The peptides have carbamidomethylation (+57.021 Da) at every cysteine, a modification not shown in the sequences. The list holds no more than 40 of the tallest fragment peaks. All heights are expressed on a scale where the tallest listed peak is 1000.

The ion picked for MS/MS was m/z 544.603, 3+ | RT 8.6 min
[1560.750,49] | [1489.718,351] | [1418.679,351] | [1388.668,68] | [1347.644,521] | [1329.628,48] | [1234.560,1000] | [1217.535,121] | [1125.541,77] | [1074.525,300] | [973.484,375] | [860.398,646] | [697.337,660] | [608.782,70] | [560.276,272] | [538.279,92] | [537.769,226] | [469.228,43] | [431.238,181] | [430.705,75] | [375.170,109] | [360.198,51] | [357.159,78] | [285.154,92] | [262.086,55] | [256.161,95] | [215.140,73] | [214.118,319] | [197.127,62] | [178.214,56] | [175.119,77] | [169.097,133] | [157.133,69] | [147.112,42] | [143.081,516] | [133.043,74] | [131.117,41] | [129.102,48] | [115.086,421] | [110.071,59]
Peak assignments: 110.071: immonium H; 115.086: a2; 133.043: immonium C(cam); 143.081: b2; 175.119: y1; 197.127: internal TL-H2O; 214.118: b3; 215.140: internal TL; 262.086: internal CT; 285.154: b4; 357.159: internal LCT-H2O; 360.198: y3; 375.170: internal LCT; 430.705: y7^2+; 431.238: y4; 537.769: y9^2+; 560.276: y5; 608.782: y10-H2O^2+; 697.337: y6; 860.398: y7; 973.484: y8; 1074.525: y9; 1217.535: y10-NH3; 1234.560: y10; 1329.628: b13; 1347.644: y11; 1418.679: y12; 1489.718: y13; 1560.750: y14
Candidate: AAAALCTLYHEAGQR
Match probability: 99%
Competing matches: -
Modified residues: only the fixed ones; Formula: C69H110N22O22S; Calculated monoisotopic mass: 1630.7886 Da; Matched intensity: 90%; Bond coverage: 14 of 14; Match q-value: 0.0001; Observed mass: 1630.787 Da; Order taken from the database: none

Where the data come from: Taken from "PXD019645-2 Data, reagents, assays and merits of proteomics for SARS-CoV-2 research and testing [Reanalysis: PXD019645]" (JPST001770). Protease: trypsin. The spectra were recorded on Orbitrap Fusion Lumos.